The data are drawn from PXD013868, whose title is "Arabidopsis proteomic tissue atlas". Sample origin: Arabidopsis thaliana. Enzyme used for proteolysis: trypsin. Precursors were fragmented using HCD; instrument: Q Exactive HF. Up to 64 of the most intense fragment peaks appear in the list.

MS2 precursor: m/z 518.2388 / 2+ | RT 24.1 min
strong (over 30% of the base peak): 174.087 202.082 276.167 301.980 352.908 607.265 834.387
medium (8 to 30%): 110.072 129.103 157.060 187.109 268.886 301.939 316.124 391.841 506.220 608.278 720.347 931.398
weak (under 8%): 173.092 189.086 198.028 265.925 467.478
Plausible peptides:
* NSNITDDTR [confident]
Modified residues: none; Explained intensity: 54%; Backbone bonds with an ion: 5 of 8; Peptide ends: one end was not made by the enzyme
Interpreted peaks:
m/z 174.087: a2
m/z 202.082: b2
m/z 276.167: y2
m/z 316.124: b3
m/z 506.220: y4
m/z 607.265: y5
m/z 720.347: y6
m/z 834.387: y7